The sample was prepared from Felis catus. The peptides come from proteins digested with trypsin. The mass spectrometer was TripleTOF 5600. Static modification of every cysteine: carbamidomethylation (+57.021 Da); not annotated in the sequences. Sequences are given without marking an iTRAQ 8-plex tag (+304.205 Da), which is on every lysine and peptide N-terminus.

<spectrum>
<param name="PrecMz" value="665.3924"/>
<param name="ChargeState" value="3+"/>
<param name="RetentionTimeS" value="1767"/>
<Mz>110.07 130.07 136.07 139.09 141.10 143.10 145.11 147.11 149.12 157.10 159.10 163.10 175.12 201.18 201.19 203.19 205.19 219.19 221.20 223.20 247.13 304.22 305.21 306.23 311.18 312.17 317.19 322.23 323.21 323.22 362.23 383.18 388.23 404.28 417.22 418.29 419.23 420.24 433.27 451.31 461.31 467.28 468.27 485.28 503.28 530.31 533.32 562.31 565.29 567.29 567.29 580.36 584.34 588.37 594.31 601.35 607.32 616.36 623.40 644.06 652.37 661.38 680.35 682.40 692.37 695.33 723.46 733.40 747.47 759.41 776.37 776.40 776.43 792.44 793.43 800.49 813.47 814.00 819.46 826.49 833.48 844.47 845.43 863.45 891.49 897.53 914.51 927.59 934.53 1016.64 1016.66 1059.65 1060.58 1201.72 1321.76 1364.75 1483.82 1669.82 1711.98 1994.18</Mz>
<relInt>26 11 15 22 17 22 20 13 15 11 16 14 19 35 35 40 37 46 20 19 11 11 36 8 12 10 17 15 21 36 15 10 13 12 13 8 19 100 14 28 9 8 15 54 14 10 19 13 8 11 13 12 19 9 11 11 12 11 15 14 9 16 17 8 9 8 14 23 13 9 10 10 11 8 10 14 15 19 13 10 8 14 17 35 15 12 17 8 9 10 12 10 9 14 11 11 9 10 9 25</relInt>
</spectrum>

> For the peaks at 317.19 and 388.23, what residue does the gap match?
It works out to 71.04, which fits alanine (A) (residue mass 71.04).

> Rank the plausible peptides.
DM(+15.99)LLANKVPAAAR, 98%

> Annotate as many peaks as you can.
159.10 y3++, 175.12 y1, 305.21 tag ion, 317.19 y3, 388.23 y4, 420.24 b1, 485.28 y5, 584.34 y6, 601.35 y9++, 616.36 b3-CH4SO, 644.06 precursor-CH4SO+++, 652.37 a3, 680.35 b3, 793.43 b4, 914.51 b6-CH4SO, 1016.66 y7, 1201.72 y9

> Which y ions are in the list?
y1, y3, y4, y5, y6, y7 and y9.

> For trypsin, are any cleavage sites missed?
Missed sites: 1, after K7.

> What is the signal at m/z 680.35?
The ion b3 accounts for m/z 680.35: the first 3 residues (DML), charge 1+.

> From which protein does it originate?
Large ribosomal subunit protein uL10 (RPLP0, A0ABI7ZXW2), residues 100 to 112.